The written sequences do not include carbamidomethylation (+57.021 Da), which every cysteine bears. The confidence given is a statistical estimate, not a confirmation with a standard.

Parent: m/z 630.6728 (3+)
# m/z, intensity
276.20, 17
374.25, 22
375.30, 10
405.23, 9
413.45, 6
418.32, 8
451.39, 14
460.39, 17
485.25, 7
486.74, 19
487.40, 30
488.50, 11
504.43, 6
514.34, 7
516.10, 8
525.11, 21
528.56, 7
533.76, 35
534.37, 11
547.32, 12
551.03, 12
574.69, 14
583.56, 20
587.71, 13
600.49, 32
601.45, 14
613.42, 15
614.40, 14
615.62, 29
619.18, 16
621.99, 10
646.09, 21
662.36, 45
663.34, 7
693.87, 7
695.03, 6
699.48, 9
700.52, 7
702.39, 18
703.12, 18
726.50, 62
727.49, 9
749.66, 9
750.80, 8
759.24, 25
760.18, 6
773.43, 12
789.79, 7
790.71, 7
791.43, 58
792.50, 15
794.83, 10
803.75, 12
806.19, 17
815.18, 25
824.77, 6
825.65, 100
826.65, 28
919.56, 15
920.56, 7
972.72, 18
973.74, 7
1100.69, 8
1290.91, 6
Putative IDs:
- FQTLGGWWSQVLLAQR (probable)
Monoisotopic mass: 1888.9948 Da
Explained intensity: 24%
Cleavages seen: 8 of 15
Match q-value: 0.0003
Source protein: Putative aminopeptidase YtoP (ytoP, O34924)
Protein positions: 85-100
Protein's organism: Bacillus subtilis
Neutral mass: 1888.997 Da
Order not shown by the fragments: F1-Q2, T3-G5, G6-W7, W8-Q10, Q15-R16
Explained peaks:
mz,ion
374.25,y3
487.40,y4
600.49,y5
699.48,y6
1100.69,y9
551.03,y9^2
276.20,b2
547.32,b5
1290.91,b11
646.09,b11^2
702.39,b12^2
759.24,b13^2
794.83,b14^2
773.43,b7-17
488.50,y4+i
601.45,y5+i

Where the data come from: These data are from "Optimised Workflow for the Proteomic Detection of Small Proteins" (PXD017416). Organism(s): Bacillus subtilis subsp. subtilis str. 168. Conditions of this sample: strain: 168 trp+; material: cells; extract: trypsin digest; method: LTQ Orbitrap Elite, CID. Proteolytic enzyme: trypsin. Fragmented using CID. Fragment m/z values are accurate only to about 0.5.